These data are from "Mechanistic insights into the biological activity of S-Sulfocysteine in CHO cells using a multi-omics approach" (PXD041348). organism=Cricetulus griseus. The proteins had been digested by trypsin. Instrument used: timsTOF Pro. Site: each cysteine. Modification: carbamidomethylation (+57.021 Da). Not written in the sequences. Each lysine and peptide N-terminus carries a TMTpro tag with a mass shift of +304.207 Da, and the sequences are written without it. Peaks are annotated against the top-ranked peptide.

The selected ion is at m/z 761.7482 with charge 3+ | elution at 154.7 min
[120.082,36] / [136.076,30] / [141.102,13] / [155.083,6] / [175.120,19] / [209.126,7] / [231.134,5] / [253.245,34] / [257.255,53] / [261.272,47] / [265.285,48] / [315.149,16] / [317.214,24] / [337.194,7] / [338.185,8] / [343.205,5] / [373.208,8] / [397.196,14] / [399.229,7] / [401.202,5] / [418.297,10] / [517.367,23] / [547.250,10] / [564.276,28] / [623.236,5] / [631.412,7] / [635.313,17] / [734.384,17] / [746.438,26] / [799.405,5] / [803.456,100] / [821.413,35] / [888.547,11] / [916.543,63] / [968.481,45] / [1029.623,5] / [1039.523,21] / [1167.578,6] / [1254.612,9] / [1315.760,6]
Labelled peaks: F immonium 120.082; Y immonium 136.076; y1 175.120; y2 338.185; b1 418.297; b2 517.367; y4-NH3 547.250; y4 564.276; b3 631.412; y5 635.313; y6 734.384; b4 746.438; b5 803.456; y7 821.413; a6 888.547; b6 916.543; y8 968.481; b7 1029.623; y9 1039.523; y10 1167.578; y11 1254.612; b10 1315.760
ID: LVNDGILSQAFSVAPEYR
Estimated probability: 0.99
Formula: C97[13C]7H164N24[15N]2O31; Explained intensity: 63%; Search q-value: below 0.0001; Neutral mass: 2282.223 Da; Stretches of unproven order: P15-E16